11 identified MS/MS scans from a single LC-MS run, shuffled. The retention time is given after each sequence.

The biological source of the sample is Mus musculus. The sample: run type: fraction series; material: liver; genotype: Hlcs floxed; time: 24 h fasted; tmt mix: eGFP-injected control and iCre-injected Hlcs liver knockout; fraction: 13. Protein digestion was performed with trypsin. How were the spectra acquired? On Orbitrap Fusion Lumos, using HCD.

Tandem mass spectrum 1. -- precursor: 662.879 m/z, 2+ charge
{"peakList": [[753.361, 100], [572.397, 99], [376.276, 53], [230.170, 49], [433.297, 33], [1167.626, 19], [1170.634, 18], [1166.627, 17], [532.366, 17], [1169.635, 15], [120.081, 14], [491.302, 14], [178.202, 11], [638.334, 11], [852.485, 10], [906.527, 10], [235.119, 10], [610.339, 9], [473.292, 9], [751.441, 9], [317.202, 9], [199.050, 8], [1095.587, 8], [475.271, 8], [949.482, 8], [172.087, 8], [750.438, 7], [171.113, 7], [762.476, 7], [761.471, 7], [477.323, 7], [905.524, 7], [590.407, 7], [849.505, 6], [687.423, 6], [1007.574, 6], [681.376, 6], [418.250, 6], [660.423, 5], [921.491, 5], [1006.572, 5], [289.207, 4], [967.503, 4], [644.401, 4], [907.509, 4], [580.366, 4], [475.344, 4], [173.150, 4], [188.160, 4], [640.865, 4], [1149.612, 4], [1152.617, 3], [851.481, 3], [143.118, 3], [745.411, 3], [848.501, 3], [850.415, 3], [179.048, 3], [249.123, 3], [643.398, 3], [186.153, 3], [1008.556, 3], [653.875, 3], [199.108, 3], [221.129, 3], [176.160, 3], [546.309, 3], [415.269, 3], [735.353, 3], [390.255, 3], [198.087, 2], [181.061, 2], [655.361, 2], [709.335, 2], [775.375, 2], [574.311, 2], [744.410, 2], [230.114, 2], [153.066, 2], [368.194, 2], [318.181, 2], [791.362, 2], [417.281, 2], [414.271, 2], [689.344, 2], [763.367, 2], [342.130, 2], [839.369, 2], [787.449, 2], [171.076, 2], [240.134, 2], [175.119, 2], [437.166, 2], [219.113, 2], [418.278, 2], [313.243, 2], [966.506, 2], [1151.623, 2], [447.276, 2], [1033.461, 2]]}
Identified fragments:
230.170,whole tag
289.207,a1
317.202,b1
376.276,y1
390.255,a2
418.250,b2
437.166,int. TGYD
447.276,a3
475.271,b3
475.344,y2
572.397,y3
610.339,a4
638.334,b4
653.875,prec-H2O++
687.423,y4
735.353,b5-H2O
753.361,b5
850.415,b6
907.509,y6
921.491,a7
949.482,b7
1008.556,y7
Top hit: [TMT6plex]-STGYDPVK[TMT6plex]
P(correct): 99%
RT: 37.7 min

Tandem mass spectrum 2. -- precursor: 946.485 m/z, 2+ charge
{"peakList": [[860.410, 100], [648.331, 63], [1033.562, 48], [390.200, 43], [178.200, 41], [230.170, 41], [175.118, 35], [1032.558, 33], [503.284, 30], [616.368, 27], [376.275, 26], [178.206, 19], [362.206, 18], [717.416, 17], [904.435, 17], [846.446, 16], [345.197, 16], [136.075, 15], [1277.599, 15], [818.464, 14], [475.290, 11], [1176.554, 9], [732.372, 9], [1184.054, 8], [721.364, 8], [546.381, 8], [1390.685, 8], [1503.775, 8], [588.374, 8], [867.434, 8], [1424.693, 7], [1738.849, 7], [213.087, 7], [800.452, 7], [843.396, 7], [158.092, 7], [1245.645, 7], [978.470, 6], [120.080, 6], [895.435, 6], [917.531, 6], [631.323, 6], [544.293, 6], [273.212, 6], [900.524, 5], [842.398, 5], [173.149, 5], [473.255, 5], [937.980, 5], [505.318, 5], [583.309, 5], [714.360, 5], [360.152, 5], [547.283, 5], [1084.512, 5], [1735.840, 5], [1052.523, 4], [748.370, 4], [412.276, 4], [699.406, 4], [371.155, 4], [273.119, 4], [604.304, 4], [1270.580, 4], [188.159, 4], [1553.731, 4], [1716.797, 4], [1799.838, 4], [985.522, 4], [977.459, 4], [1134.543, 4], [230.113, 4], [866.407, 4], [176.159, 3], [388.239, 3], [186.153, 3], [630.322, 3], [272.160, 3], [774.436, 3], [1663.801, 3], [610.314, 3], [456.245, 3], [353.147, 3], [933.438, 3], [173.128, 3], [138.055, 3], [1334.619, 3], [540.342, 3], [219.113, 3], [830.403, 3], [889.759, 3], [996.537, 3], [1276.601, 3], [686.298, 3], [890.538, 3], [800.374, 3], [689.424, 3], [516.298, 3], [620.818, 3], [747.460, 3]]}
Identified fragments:
158.092,y1-NH3
175.118,y1
213.087,int. DP
230.170,whole tag
272.160,int. TGI
273.119,y2-NH3
360.152,y3-NH3
362.206,a1
371.155,int. PDTG
390.200,b1
475.290,a2
503.284,b2
547.283,y5
588.374,a3
616.368,b3
630.322,y6-H2O
648.331,y6
689.424,a4
699.406,b4-H2O
717.416,b4
800.452,b5-H2O
818.464,b5
842.398,y8-H2O
860.410,y8
917.531,b6
937.980,prec-NH3++
1032.558,b7
1276.601,y12
Top hit: [TMT6plex]-C[Carbamidomethyl]LLTTVDPDTGISDR
P(correct): 99%
RT: 59.8 min

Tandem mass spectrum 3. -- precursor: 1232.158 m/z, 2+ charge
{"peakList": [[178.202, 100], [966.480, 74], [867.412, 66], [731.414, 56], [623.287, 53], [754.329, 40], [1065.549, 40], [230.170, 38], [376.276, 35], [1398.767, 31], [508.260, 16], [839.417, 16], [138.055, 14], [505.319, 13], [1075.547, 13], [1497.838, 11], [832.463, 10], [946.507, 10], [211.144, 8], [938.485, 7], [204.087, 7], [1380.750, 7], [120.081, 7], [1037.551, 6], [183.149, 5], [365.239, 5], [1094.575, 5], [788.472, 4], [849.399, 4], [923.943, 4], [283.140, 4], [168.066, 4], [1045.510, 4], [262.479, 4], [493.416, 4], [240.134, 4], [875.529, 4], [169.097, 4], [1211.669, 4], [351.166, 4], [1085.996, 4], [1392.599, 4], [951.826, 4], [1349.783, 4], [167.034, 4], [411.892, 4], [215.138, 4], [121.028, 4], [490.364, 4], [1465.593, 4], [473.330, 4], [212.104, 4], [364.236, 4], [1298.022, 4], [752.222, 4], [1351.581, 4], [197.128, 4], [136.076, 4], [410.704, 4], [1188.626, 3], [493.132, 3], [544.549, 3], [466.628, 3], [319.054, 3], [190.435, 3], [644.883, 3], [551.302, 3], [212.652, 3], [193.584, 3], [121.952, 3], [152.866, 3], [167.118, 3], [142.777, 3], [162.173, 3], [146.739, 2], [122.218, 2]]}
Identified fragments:
136.076,imm. Y
183.149,int. PI-CO
197.128,int. VP
211.144,int. PI
230.170,whole tag
365.239,a1
376.276,y1
505.319,y2
508.260,b2
623.287,b3
731.414,y4
754.329,b4
832.463,y5
839.417,a5
849.399,b5-H2O
867.412,b5
938.485,a6
946.507,y6
966.480,b6
1037.551,a7
1065.549,b7
1075.547,y7
1188.626,y8
1380.750,y10-H2O
1398.767,y10
1497.838,y11
Top hit: [TMT6plex]-YDDMLVVPIIENTPEEK[TMT6plex]
P(correct): 99%
RT: 71.7 min

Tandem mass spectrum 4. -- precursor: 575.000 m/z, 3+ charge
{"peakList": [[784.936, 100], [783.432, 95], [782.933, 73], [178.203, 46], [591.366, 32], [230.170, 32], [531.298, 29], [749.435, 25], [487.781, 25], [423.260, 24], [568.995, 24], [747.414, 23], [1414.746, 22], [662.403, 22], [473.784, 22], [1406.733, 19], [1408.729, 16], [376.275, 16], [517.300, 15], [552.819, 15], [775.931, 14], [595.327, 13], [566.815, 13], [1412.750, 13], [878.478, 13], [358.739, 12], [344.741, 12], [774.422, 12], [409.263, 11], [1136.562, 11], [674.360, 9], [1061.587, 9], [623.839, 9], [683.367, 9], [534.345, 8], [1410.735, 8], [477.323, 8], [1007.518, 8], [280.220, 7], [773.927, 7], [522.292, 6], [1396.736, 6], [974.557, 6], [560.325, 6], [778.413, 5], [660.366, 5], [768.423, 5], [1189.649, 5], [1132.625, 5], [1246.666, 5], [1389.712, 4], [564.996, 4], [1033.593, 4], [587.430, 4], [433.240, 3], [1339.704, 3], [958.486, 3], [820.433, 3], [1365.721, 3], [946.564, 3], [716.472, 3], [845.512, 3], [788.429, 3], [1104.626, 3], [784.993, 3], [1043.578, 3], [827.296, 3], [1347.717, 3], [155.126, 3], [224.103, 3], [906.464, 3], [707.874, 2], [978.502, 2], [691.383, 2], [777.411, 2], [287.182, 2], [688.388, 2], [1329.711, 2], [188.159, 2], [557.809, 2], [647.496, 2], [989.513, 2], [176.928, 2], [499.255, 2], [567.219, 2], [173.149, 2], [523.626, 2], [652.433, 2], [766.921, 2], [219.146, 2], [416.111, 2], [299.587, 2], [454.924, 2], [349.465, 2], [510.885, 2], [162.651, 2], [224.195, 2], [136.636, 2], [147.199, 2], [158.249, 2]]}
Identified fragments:
230.170,whole tag
287.182,y4-H2O++
358.739,b2++
376.275,y1
423.260,b3++
477.323,y2
487.781,b4++
522.292,b5-H2O++
531.298,b5++
534.345,y3
557.809,b6-H2O++
566.815,b6++
568.995,prec-H2O+++
587.430,b1
591.366,y4
595.327,b7++
623.839,b8++
662.403,y5
674.360,b9++
716.472,b2
749.435,y6
845.512,b3
878.478,y7
946.564,a4
974.557,b4
989.513,y8-H2O
1007.518,y8
1033.593,a5
1043.578,b5-H2O
1061.587,b5
1104.626,a6
1132.625,b6
1136.562,y9
1189.649,b7
1246.666,b8
1329.711,b9-H2O
1347.717,b9
Top hit: [TMT6plex]-K[TMT6plex]EEESAGGTK[TMT6plex]
P(correct): 99%
RT: 23.4 min

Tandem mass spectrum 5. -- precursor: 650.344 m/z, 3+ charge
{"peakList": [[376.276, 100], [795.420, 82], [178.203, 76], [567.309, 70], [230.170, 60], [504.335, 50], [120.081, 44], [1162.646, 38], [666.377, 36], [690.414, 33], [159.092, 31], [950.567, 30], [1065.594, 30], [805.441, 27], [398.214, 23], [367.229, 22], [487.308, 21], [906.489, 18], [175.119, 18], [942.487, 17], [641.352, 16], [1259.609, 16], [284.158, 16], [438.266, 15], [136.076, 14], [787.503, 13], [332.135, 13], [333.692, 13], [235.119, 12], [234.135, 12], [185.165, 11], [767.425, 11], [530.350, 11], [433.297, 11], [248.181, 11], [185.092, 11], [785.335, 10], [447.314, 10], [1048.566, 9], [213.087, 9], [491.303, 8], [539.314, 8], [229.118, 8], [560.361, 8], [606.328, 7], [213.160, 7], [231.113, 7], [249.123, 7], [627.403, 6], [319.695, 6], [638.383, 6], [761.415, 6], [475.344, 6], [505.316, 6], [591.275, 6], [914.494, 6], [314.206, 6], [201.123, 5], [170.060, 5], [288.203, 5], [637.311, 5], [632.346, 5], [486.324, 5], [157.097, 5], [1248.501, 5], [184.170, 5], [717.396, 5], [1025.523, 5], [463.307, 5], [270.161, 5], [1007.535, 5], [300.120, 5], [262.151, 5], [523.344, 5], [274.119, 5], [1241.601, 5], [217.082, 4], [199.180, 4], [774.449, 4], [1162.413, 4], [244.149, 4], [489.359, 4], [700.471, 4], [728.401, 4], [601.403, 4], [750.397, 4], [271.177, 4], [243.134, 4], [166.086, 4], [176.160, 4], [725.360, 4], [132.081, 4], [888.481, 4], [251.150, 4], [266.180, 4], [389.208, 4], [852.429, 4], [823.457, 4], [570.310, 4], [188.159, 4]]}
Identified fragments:
120.081,imm. F
159.092,imm. W
201.123,int. EV-CO
217.082,int. TD
229.118,int. EV
230.170,whole tag
231.113,int. FT-H2O
249.123,int. FT
284.158,b3++
333.692,b4++
367.229,b1
376.276,y1
389.208,b5-H2O++
398.214,b5++
438.266,b2
486.324,y2-H2O
487.308,y2-NH3
504.335,y2
539.314,a3
567.309,b3
638.383,a4
666.377,b4
690.414,y3
767.425,a5
795.420,b5
805.441,y4
888.481,y5-H2O
906.489,y5
914.494,a6
942.487,b6
1007.535,y6
1025.523,b7-H2O
1241.601,b9-H2O
1259.609,b9
Top hit: [TMT6plex]-HAEVEFTTDWQK[TMT6plex]
P(correct): 99%
RT: 56.0 min

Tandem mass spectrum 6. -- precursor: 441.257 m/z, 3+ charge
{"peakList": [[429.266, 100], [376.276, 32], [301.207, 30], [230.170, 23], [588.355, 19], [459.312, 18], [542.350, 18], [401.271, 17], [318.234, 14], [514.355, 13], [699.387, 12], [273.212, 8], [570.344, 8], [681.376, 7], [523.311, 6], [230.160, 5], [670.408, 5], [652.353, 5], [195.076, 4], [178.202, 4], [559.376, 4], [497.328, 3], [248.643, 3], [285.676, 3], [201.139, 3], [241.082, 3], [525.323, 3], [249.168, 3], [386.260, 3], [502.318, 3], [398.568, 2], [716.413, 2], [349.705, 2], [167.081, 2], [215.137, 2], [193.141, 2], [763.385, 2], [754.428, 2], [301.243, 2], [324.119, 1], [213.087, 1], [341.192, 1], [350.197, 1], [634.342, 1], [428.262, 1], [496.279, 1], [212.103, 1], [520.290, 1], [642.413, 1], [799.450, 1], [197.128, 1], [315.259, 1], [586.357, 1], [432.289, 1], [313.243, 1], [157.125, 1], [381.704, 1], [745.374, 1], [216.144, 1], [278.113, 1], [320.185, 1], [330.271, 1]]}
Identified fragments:
230.170,whole tag
273.212,a1
301.207,b1
341.192,y6+++
376.276,y1
381.704,y4-H2O++
401.271,a2
429.266,b2
459.312,y2-CH4SO
514.355,a3
523.311,y2
525.323,b3-NH3
542.350,b3
588.355,y3-CH4SO
634.342,y3-H2O
642.413,a4
652.353,y3
670.408,b4
716.413,y4-CH4SO
763.385,y4-NH3
799.450,b5
Top hit: [TMT6plex]-AQIQEM[Oxidation]K[TMT6plex]
P(correct): 90%
Competing matches: [TMT6plex]-AQLQEM[Oxidation]K[TMT6plex] (10%)
The sequence fits with Ile and with Leu.
RT: 29.0 min

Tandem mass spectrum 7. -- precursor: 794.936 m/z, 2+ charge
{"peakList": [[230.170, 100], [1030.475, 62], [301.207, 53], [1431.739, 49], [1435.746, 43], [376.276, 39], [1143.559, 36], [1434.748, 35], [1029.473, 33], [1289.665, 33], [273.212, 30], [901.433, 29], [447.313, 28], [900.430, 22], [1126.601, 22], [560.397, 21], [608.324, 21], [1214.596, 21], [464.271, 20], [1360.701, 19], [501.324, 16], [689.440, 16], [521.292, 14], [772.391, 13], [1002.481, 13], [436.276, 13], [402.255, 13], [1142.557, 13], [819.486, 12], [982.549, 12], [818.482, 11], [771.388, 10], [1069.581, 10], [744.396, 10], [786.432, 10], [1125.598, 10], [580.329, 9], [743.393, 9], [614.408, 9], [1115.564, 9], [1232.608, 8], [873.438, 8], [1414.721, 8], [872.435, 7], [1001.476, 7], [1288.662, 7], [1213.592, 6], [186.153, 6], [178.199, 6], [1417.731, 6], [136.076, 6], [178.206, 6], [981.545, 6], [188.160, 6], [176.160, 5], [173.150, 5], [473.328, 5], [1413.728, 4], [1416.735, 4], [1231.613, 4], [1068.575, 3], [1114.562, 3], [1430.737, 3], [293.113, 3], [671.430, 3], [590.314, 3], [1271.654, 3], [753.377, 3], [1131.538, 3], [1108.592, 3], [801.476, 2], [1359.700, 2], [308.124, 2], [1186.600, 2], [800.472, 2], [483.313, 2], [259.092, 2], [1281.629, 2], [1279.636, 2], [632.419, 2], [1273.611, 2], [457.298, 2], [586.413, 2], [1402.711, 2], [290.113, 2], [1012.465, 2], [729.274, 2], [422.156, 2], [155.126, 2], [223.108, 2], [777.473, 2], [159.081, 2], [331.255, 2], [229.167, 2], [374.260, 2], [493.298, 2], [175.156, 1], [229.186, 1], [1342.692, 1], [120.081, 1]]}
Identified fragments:
136.076,imm. Y
230.170,whole tag
273.212,a1
290.113,int. YGS-H2O
301.207,b1
308.124,int. YGS
376.276,y1
422.156,int. YEE
436.276,a2
447.313,y2
464.271,b2
493.298,a3
521.292,b3
560.397,y3
580.329,a4
590.314,b4-H2O
608.324,b4
671.430,y4-H2O
689.440,y4
743.393,a5
753.377,b5-H2O
771.388,b5
800.472,y5-H2O
818.482,y5
819.486,y5 iso1
872.435,a6
900.430,b6
981.545,y6
1001.476,a7
1029.473,b7
1068.575,y7
1114.562,a8
1125.598,y8
1142.557,b8
1213.592,b9
1288.662,y9
Top hit: [TMT6plex]-AYGSYEELAK[TMT6plex]
P(correct): 99%
RT: 53.4 min

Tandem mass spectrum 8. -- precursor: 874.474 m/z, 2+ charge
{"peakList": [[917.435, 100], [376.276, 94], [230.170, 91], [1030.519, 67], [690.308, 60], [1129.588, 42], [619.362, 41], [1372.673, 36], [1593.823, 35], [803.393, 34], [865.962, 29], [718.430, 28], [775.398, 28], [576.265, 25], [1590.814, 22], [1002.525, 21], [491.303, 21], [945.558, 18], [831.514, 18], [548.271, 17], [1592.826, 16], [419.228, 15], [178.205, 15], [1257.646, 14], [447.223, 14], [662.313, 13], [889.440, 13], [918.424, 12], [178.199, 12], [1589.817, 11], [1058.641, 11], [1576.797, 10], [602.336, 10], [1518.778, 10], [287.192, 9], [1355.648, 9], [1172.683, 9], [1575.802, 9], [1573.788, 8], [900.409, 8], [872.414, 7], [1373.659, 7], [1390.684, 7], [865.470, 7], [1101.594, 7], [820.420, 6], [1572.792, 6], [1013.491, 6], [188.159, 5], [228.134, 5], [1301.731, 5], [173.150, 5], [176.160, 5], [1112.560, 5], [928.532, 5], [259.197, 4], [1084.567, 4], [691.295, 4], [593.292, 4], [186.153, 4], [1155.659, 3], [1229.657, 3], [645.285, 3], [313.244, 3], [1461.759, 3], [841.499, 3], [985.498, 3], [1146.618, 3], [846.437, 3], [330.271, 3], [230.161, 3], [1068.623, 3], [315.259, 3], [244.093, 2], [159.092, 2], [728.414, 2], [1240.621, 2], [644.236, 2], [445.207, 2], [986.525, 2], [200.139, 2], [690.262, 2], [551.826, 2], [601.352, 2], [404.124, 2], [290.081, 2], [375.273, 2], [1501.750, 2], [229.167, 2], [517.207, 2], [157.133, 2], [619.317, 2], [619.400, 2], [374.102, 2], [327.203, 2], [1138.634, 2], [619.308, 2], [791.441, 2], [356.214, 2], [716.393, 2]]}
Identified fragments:
200.139,int. NL-CO
228.134,int. NL
230.170,whole tag
244.093,int. EN
259.197,a1
287.192,b1
290.081,int. C[Carbamidomethyl]E
327.203,int. NLV
376.276,y1
404.124,int. C[Carbamidomethyl]EN
419.228,a2
447.223,b2
491.303,y2
517.207,int. C[Carbamidomethyl]ENL
548.271,a3
576.265,b3
601.352,y3-H2O
602.336,y3-NH3
619.362,y3
662.313,a4
690.308,b4
718.430,y4
775.398,a5
803.393,b5
831.514,y5
865.470,prec-H2O++
865.962,prec-NH3++
889.440,a6
900.409,b6-NH3
917.435,b6
928.532,y6-NH3
945.558,y6
1002.525,a7
1013.491,b7-NH3
1030.519,b7
1058.641,y7
1101.594,a8
1112.560,b8-NH3
1129.588,b8
1155.659,y8-NH3
1172.683,y8
1229.657,a9
1240.621,b9-NH3
1257.646,b9
1301.731,y9
1355.648,b10-NH3
1372.673,b10
1461.759,y10
Top hit: [TMT6plex]-GC[Carbamidomethyl]ENLNLVQDK[TMT6plex]
P(correct): 99%
RT: 51.6 min

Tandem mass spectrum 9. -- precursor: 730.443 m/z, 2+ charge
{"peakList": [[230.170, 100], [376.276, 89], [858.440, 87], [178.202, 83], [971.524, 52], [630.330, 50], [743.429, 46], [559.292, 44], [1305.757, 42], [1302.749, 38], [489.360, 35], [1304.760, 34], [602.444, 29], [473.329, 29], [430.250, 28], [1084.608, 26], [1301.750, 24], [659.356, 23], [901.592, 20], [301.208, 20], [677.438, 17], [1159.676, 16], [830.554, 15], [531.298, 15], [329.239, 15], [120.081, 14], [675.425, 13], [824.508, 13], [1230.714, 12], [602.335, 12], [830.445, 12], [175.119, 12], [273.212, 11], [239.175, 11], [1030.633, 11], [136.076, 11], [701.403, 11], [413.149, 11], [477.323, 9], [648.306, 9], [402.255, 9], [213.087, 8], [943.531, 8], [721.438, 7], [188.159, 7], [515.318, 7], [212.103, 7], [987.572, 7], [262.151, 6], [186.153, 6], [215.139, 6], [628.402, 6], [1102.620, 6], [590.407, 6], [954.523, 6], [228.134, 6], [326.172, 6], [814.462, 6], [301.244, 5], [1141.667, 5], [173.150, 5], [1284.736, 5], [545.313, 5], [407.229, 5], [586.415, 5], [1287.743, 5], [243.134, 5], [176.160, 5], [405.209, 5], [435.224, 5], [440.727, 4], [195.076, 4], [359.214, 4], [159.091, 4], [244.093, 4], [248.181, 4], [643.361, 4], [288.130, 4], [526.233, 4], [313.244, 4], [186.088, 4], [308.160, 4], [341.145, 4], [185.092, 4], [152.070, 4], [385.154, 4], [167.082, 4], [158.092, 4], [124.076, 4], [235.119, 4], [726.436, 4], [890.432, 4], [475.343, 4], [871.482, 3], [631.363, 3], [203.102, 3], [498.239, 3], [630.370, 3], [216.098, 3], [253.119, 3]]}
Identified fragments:
230.170,whole tag
273.212,a1
301.208,b1
376.276,y1
402.255,a2
430.250,b2
489.360,y2
531.298,a3
559.292,b3
602.335,a4
602.444,y3
630.330,b4
721.438,prec-H2O++
830.445,a6
830.554,y5
858.440,b6
901.592,y6
943.531,a7
971.524,b7
1030.633,y7
1084.608,b8
1141.667,y8-H2O
1159.676,y8
Top hit: [TMT6plex]-AEEAVELLK[TMT6plex]
P(correct): 99%
RT: 61.2 min

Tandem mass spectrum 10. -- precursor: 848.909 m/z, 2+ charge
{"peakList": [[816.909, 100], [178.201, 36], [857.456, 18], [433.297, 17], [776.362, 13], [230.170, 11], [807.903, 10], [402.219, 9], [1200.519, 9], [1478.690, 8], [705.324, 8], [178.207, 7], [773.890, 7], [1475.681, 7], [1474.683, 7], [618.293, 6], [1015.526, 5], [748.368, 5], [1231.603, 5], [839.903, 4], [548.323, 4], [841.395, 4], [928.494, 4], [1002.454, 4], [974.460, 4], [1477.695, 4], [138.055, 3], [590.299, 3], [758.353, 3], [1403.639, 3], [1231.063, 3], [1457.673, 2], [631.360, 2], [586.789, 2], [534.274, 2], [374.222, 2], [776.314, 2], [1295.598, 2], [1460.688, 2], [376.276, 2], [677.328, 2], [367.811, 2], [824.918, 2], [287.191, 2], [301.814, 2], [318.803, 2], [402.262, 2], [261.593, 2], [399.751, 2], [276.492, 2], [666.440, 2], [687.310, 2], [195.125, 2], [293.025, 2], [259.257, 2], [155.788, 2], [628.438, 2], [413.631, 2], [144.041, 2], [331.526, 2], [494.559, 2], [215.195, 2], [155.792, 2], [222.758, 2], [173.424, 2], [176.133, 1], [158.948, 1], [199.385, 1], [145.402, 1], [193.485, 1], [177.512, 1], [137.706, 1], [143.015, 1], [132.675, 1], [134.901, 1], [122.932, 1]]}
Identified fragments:
230.170,whole tag
287.191,b1
374.222,a2
376.276,y1
402.219,b2
433.297,y2
548.323,y3
590.299,a4
618.293,b4
631.360,y4-CH4SO
677.328,a5
687.310,b5-H2O
705.324,b5
748.368,a6
758.353,b6-H2O
776.362,b6
816.909,prec-CH4SO++
839.903,prec-H2O++
857.456,y6-CH4SO
928.494,y7-CH4SO
974.460,a8
1002.454,b8
1015.526,y8-CH4SO
1200.519,b10-CH4SO
1231.603,y10-CH4SO
1295.598,y10
Top hit: [TMT6plex]-GDSESAPEM[Oxidation]DGK[TMT6plex]
P(correct): 99%
RT: 25.0 min

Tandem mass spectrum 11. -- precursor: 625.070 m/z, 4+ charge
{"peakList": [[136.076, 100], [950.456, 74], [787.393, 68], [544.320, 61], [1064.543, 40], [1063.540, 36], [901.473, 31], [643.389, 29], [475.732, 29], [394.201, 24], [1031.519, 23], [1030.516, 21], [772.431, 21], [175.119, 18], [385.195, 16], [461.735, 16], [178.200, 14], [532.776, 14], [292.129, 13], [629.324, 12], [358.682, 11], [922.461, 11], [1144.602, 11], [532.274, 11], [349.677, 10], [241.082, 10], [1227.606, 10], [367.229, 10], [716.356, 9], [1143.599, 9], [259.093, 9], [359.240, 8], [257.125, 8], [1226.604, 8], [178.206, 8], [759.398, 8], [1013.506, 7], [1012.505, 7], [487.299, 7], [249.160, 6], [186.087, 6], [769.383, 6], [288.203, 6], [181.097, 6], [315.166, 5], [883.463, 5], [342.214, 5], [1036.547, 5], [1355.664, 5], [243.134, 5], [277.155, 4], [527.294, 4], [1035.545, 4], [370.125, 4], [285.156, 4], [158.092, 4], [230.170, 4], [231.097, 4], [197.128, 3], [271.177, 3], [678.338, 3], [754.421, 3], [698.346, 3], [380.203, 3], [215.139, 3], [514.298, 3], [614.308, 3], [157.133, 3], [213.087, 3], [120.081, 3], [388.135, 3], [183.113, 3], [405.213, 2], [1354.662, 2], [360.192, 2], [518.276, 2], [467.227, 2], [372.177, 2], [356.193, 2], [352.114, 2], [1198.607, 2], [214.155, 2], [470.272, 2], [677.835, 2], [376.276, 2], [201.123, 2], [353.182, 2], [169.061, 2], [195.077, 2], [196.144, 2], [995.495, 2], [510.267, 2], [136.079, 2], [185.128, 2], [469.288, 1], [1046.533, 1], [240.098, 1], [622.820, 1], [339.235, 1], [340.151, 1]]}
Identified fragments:
120.081,imm. F
136.076,imm. Y
157.133,int. AI-CO
158.092,y1-NH3
175.119,y1
185.128,int. AI
186.087,int. GQ
215.139,int. IE-CO
230.170,whole tag
231.097,int. EE-CO
241.082,int. EE-H2O
243.134,int. IE
249.160,int. YL-CO
257.125,int. GQA
259.093,int. EE
271.177,y2-NH3
277.155,int. YL
285.156,int. VGQ
288.203,y2
292.129,int. YQ
315.166,b3++
339.235,a1
342.214,y3-NH3
349.677,b4-H2O++
356.193,int. VGQA
358.682,b4++
359.240,y3
367.229,b1
370.125,int. EEE-H2O
372.177,int. IEE
385.195,b5-H2O++
388.135,int. EEE
394.201,b5++
405.213,int. LYQ
469.288,y4-H2O
470.272,y4-NH3
475.732,b6++
487.299,y4
514.298,b2
527.294,y5-NH3
532.274,b7++
532.776,b7++ iso1
544.320,y5
629.324,b3
643.389,y6
677.835,b9++
698.346,b4-H2O
716.356,b4
754.421,y7-H2O
759.398,a5
769.383,b5-H2O
772.431,y7
787.393,b5
883.463,y8-H2O
901.473,y8
922.461,a6
950.456,b6
1012.505,y9-H2O
1013.506,y9-H2O iso1
1030.516,y9
1031.519,y9 iso1
1035.545,a7
1036.547,a7 iso1
1063.540,b7
1064.543,b7 iso1
1143.599,y10
1144.602,y10 iso1
1198.607,a8
1226.604,b8
1227.606,b8 iso1
1354.662,b9
Top hit: [TMT6plex]-HFDSAYLYQIEEEVGQAIR
P(correct): 99%
RT: 76.8 min